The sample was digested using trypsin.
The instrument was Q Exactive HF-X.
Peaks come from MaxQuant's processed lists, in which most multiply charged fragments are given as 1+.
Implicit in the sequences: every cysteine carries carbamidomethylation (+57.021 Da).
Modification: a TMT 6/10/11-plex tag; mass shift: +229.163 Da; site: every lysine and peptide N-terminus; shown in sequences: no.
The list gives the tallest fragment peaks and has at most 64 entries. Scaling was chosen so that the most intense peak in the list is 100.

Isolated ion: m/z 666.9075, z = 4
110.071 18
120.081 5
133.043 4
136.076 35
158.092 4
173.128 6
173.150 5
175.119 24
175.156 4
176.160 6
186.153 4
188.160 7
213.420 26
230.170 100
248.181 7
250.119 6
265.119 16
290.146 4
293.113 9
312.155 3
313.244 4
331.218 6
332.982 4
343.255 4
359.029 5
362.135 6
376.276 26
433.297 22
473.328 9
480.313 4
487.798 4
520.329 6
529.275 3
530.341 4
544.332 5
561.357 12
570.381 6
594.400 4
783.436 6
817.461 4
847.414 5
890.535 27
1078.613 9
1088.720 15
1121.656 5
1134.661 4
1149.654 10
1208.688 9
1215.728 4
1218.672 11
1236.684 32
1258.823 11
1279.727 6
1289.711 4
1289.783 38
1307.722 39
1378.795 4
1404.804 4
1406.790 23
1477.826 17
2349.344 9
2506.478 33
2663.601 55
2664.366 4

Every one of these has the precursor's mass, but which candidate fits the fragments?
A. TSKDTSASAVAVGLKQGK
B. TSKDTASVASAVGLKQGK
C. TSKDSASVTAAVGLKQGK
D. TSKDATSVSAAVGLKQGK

A fits best.

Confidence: firm, 99%
Ion assignments: tag ion 230.170, b1 331.218, y1 376.276, y2 433.297, y3-NH3 544.332, y3 561.357, y7²⁺ 594.400, b13²⁺ 817.461, b4 890.535, b6 1078.613, y6 1088.720, a7 1121.656, b7 1149.654, a8 1208.688, b8-H2O 1218.672, b8 1236.684, y8 1258.823, a9 1279.727, b9-H2O 1289.711, b9 1307.722, a10 1378.795, b10 1406.790, b11 1477.826